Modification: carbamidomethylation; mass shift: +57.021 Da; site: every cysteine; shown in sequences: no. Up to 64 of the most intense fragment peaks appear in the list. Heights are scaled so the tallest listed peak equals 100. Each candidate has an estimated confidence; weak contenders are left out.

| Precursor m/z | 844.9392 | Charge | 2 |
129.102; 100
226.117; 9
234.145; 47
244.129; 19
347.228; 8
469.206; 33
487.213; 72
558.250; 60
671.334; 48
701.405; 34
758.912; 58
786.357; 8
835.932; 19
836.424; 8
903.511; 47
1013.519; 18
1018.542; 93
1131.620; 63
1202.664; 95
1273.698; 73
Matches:
1. GDDKAAIDAKVEELSK	0.99
Modified residues: none; Chemical formula: C71H121N19O28; Calculated monoisotopic mass: 1687.8628 Da; Matched intensity: 97%; Cleavages seen: 9 of 15; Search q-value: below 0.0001; Protein match: Chaperone protein DnaK (dnaK, Q88DU2); Location: 578-593; Neutral mass: 1687.864 Da
Peaks accounted for: 129.102 (y1-H2O), 234.145 (y2), 244.129 (internal-DK), 347.228 (y3), 469.206 (b5-H2O), 487.213 (b5), 558.250 (b6), 671.334 (b7), 701.405 (y13 2+), 758.912 (y14 2+), 786.357 (b8), 835.932 (p-H2O 2+), 836.424 (p-NH3 2+), 903.511 (y8), 1018.542 (y9), 1131.620 (y10), 1202.664 (y11), 1273.698 (y12)

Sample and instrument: Material from Pseudomonas putida KT2440 was analysed. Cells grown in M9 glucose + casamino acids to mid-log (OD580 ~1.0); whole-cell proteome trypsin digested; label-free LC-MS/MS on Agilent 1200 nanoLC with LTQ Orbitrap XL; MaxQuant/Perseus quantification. The sample: strain: PaW85 (KT2440 isogenic); material: whole cells; genotype: truA deletion; medium: M9 glucose + casamino acids; time: mid-log phase. Peptides were generated by digestion with trypsin. Run on LTQ Orbitrap XL.